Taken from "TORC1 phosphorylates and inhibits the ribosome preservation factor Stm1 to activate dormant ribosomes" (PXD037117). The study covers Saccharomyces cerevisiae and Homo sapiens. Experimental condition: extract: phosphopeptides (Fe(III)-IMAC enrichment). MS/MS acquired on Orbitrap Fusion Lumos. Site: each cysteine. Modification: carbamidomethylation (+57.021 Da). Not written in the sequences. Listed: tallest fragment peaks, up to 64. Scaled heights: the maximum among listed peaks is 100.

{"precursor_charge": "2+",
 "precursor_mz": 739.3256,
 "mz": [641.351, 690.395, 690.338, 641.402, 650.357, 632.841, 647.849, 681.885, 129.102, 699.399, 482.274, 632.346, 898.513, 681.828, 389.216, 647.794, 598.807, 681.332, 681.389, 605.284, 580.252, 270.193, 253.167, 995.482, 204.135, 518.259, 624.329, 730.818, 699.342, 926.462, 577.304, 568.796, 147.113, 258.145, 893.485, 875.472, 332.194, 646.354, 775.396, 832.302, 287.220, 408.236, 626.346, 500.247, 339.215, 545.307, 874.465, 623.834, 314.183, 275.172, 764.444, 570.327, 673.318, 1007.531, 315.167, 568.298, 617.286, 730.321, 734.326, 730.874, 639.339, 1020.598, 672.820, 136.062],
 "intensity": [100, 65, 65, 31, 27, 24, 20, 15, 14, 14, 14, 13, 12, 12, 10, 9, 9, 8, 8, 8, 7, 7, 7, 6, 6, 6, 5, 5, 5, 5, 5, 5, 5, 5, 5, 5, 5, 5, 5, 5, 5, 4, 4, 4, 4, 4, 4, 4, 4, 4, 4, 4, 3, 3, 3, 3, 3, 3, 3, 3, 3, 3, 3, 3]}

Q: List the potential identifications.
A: IRS(+79.97)S(+79.97)VEKENQK (confidence 99%)

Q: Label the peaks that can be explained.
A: 129.102 -> y1-H2O, 147.113 -> y1, 253.167 -> b2-NH3, 258.145 -> y2-NH3, 270.193 -> b2, 275.172 -> y2, 315.167 -> y5-NH3^2, 339.215 -> b3-H3PO4, 389.216 -> y3, 500.247 -> y4-H2O, 518.259 -> y4, 605.284 -> b5-H3PO4, 617.286 -> b10-H3PO4^2, 646.354 -> y5, 690.338 -> p-H3PO4^2, 730.321 -> p-H2O^2, 730.818 -> p-NH3^2, 734.326 -> b6-H3PO4, 775.396 -> y6, 832.302 -> b6, 874.465 -> y7

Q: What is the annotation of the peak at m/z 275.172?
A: The peak at m/z 275.172 is assigned to y2, which represents the last 2 residues (QK), charge 1+.

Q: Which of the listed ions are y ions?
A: y1, y2, y3, y4, y5, y6 and y7.